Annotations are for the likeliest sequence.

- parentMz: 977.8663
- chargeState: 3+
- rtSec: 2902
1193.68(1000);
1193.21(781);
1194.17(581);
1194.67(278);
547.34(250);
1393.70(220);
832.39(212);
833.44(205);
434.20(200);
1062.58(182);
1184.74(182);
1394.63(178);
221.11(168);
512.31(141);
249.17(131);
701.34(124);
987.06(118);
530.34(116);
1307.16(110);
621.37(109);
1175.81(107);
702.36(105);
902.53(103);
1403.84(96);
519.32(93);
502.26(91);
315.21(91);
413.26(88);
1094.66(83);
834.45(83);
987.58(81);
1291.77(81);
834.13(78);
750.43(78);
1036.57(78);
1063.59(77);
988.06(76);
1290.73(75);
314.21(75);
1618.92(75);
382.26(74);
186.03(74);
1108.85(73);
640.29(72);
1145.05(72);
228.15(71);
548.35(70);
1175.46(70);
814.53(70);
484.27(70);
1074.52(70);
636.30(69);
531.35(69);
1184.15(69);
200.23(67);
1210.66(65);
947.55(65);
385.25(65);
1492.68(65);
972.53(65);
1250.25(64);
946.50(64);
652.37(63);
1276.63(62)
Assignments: a2 = 221.11, b2 = 249.17, b4 = 434.20, a5 = 519.32, b5-NH3 = 530.34, b5 = 547.34, b5 13C = 548.35, y5 = 621.37, y6 = 750.43, a8 = 832.39, y8-H2O = 947.55, y18++ = 987.06, y19++ = 1036.57, y9 = 1062.58, y9 13C = 1063.59, y10 = 1175.81, y22-H2O++ = 1184.15, y22++ = 1193.21, y11 = 1290.73, y24++ = 1307.16, b26++ = 1393.70, y12 = 1403.84
Peptide call: TFANLPTDVVANATLLDLPSKEPTYLK
Probability: 99%
Calculated monoisotopic mass: 2930.5641 Da; From protein: Phosphoribosylformylglycinamidine synthase subunit PurL (purL, A9A5G5); Residues: 342-368; Precursor neutral mass: 2930.577 Da

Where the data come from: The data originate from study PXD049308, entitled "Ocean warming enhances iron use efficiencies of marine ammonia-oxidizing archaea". Sample species: Nitrosopumilus maritimus SCM1. The proteins were cleaved with trypsin. Measured on Orbitrap Fusion. MS2 resolution: low (0.5 m/z tolerance).